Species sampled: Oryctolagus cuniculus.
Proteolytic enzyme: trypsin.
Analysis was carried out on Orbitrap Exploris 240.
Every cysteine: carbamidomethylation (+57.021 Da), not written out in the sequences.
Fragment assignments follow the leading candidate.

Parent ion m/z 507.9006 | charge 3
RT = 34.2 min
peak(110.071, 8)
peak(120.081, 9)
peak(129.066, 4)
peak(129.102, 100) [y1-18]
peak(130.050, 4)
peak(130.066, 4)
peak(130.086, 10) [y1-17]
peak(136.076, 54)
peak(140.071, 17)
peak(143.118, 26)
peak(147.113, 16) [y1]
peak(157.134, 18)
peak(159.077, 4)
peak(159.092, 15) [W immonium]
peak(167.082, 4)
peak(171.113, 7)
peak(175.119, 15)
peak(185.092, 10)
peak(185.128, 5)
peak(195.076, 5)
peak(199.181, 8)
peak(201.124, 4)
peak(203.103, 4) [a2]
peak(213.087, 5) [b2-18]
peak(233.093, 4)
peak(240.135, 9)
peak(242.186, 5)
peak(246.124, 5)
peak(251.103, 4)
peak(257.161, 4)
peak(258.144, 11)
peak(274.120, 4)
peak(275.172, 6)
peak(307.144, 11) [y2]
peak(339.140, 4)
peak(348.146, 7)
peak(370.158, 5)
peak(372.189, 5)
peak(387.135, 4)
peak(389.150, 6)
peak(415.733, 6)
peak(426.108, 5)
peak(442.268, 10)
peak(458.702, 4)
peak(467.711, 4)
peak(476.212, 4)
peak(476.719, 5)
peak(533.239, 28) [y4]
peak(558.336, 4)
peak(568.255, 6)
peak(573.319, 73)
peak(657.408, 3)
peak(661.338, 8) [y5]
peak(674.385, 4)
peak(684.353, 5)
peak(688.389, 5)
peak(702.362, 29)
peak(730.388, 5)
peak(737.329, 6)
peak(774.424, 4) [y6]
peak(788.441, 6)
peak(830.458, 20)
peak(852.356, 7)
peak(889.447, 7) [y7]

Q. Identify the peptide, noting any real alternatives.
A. ETESWDIKPECK (high, 99%)

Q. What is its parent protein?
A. Aspartyl aminopeptidase (DNPEP, G1T3E6), residues 55 to 66.

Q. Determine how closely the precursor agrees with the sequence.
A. m/z (calc) = 507.9012; error = -1.1 ppm.